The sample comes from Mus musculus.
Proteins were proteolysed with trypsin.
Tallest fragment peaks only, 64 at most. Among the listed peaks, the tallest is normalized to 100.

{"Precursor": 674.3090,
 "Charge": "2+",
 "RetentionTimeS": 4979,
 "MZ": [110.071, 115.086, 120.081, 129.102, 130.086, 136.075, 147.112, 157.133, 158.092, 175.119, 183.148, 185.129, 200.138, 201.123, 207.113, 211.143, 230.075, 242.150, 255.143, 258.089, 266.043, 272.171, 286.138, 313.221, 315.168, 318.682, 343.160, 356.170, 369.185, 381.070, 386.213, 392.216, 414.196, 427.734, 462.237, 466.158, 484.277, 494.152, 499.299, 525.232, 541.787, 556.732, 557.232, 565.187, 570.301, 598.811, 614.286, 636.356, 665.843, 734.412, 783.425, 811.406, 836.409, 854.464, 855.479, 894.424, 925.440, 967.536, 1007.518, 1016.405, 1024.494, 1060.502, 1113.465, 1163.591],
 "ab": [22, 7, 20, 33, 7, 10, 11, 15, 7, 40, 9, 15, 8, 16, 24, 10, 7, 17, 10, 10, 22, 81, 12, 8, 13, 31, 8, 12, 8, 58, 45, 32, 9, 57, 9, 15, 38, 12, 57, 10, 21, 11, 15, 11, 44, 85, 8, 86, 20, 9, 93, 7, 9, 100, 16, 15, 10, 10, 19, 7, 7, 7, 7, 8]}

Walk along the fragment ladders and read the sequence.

Taking the precursor at m/z 674.3090 with its charge of 2+, we get a neutral mass of 1346.603 Da.

y ions: C-terminus first, starting mass water plus a proton (19.018):
y1 175.119: +156.101 = R
y2 272.171: +97.052 = P
y3 386.213: +114.042 = N
y4 499.299: +113.086 = L/I
y5 636.356: +137.057 = H
y6 783.425: +147.069 = F
y7 854.464: +71.039 = A
y8 967.536: +113.072 = L/I
Step from the last y ion to MH+: 380.07 = unidentified residues

b series (read from the N-terminus; start 1.007, a proton):
b? 266.043: +265.036 = unidentified residues
b? 381.070: +115.027 = D
b? 494.152: +113.082 = L/I
b? 565.187: +71.035 = A

From these steps alone: (265.036 Da)DLAFHLNPR. I and L are not distinguished.

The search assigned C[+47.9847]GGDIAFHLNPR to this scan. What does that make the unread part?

Gap 265.036 -> C[+47.9847]GG (265.037)
Calculated mass 1346.604 Da; observed 1346.603 Da.

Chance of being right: 90%
Assignments: 854.464 = y7 | 783.425 = y6 | 636.356 = y5 | 598.811 = y11++ | 272.171 = y2 | 381.070 = b4 | 427.734 = y7++ | 499.299 = y4 | 386.213 = y3 | 570.301 = y10++ | 175.119 = y1 | 484.277 = y8++ | 392.216 = y6++ | 110.071 = imm. H | 266.043 = b3 | 541.787 = y9++ | 120.081 = imm. F | 185.129 = internal IA | 466.158 = a5 | 157.133 = internal IA-CO | 286.138 = internal GDI | 494.152 = b5 | 356.170 = internal AFH | 565.187 = b6 | 967.536 = y8 | 255.143 = y2-NH3 | 343.160 = internal GGDI | 369.185 = y3-NH3 | 230.075 = internal GGD | 158.092 = y1-NH3